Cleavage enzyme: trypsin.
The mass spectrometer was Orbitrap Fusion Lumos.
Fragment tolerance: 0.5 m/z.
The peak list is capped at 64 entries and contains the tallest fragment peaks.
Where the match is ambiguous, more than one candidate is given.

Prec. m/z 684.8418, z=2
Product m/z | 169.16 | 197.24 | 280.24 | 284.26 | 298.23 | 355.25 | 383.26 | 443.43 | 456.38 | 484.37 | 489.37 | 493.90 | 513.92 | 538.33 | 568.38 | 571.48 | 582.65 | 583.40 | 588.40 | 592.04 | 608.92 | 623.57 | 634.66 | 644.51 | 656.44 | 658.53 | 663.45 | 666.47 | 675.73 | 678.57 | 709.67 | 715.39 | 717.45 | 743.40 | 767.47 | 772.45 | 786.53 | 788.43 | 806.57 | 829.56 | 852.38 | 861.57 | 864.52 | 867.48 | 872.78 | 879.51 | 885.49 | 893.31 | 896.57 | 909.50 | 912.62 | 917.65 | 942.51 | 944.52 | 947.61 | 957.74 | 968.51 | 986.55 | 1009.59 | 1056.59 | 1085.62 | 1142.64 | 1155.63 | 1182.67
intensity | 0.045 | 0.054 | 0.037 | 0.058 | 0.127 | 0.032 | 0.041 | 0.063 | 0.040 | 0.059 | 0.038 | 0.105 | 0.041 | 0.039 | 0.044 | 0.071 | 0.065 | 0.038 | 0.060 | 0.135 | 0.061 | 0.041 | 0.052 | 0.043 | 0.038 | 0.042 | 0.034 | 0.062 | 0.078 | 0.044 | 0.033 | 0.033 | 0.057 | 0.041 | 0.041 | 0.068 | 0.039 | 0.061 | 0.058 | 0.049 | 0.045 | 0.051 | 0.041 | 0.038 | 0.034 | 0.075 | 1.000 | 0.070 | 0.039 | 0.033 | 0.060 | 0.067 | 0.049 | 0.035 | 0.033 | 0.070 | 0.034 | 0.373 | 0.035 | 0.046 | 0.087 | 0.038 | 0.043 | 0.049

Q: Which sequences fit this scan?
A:
1. DAPVTPAEVGDAAR (0.99)

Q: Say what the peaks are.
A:
169.16	b2-H2O
284.26	b3
355.25	a4
383.26	b4
456.38	a5
484.37	b5
489.37	y5
493.90	y10 2+
588.40	y6
592.04	y12 2+
717.45	y7
788.43	y8
867.48	y9-H2O
885.49	y9
909.50	a10
968.51	y10-H2O
986.55	y10
1085.62	y11
1182.67	y12

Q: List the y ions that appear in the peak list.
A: y5, y6, y7, y8, y9, y10, y11 and y12.